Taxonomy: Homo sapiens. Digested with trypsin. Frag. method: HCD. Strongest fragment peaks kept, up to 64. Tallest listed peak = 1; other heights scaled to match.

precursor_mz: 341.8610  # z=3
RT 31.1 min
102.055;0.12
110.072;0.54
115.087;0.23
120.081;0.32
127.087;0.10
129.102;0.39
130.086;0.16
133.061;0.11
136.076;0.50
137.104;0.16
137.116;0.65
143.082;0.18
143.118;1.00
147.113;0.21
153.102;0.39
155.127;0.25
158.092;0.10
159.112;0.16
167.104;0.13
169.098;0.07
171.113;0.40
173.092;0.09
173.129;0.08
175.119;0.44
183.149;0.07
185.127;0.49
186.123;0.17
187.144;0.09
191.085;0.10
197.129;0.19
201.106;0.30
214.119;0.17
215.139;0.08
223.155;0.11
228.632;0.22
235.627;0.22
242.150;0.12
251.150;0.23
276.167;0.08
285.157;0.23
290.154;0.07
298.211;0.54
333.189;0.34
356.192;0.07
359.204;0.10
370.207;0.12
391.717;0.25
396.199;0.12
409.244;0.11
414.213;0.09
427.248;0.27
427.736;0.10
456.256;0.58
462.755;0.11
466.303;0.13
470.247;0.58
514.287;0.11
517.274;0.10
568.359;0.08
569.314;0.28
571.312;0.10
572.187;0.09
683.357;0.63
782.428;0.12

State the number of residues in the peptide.
10 residues in total.

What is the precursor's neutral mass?
In daltons, 1022.561, from (m/z − 1.00728) × 3.

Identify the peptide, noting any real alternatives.
VAAVNVHGTR
Chance of being right: 0.99
Other possibilities: none found

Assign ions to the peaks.
y1 175.119, y2 276.167, y3 333.189, y4 470.247, y4^2 235.627, y5 569.314, y6 683.357, y7 782.428, y7^2 391.717, y8^3 285.157, y9^2 462.755, b2 171.113, b3 242.150, y1-NH3 158.092, b2-H2O 153.102, a2 143.118, AAVN internal 356.192, immonium H 110.072